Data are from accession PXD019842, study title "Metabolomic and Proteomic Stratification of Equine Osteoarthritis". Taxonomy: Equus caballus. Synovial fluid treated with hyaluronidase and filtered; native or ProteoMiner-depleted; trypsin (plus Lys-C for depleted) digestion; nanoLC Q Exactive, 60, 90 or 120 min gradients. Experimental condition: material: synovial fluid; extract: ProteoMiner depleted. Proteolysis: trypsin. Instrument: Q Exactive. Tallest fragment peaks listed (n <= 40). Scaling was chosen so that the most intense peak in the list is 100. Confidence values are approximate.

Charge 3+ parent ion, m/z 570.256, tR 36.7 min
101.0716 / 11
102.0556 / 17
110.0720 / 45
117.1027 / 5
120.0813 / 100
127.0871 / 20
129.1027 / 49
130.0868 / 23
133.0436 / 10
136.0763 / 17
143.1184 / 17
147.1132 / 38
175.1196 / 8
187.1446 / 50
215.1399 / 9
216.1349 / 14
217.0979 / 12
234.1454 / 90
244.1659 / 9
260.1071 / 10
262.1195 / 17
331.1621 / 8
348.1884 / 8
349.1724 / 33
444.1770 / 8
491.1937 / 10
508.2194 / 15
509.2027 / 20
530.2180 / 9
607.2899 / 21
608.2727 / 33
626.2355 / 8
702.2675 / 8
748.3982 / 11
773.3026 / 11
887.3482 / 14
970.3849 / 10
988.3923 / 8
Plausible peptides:
1. FNMHGDANTIVC(+57.02)N(+0.98)SK | 95%
Backbone bonds with an ion: 11 of 14
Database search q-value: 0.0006
Measured neutral mass: 1707.746 Da
Marked peaks:
imm. H	110.0720
imm. F	120.0813
y1-H2O	129.1027
y1-NH3	130.0868
imm. C(cam)	133.0436
y1	147.1132
int TI-CO	187.1446
int TI	215.1399
y2-H2O	216.1349
y2	234.1454
int VC(+57.02)	260.1071
b2	262.1195
y3-H2O	331.1621
y3	349.1724
b8(2+)	444.1770
y4-H2O	491.1937
y4	509.2027
b4	530.2180
y5	608.2727
b6	702.2675
b7	773.3026
b8	887.3482
b9-H2O	970.3849
b9	988.3923